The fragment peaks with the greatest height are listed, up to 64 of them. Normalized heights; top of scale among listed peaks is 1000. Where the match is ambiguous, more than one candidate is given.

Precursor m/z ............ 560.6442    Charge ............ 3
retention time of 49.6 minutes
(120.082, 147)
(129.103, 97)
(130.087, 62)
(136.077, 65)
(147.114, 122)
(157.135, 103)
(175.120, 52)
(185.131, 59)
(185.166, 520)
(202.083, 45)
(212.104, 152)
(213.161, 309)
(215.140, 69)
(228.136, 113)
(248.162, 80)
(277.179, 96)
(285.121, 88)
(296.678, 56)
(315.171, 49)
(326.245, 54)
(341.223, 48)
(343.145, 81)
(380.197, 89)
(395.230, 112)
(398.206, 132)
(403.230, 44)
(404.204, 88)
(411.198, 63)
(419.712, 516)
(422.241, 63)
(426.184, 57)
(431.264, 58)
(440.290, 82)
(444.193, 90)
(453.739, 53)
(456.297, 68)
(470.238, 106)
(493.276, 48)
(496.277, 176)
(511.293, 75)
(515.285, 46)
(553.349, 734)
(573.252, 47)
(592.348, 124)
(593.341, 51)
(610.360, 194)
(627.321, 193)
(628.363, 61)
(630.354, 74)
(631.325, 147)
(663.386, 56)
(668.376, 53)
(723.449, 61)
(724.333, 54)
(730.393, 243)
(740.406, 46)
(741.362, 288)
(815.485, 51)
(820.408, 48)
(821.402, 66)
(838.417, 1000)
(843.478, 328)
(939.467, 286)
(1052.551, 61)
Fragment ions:
y1 147.114
y2 248.162
y3 395.230
y4 496.277
y5 627.321
y6 741.362
y7 838.417
y7^2 419.712
y8 939.467
y8^2 470.238
y9 1052.551
b2 213.161
b3 326.245
b4 440.290
y1-H2O 129.103
y1-NH3 130.087
y6-NH3 724.333
y7-H2O 820.408
y7-NH3^2 411.198
b6-H2O 610.360
b7-H2O 723.449
a2 185.166
int(NS) 202.083
int(PN) 212.104
int(TI) 215.140
int(IN) 228.136
int(IIN) 341.223
int(PNM) 343.145
int(TPNM) 444.193
F immonium 120.082
Rank 1: VIINSTITPNMTFTK (high)
PTMs: none
Calculated monoisotopic mass: 1678.8964 Da
Precursor mass error: +8.5 ppm
Share of listed intensity explained: 60%
Bond coverage: 12 of 14
From protein: Homer protein homolog 2 (HOMER2, Q9NSB8)
Position in protein: 55-69
Protein's organism: Homo sapiens
Observed mass: 1678.911 Da

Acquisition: The sample comes from Homo sapiens. Proteolysis was carried out with trypsin. Ion dissociation was performed by HCD.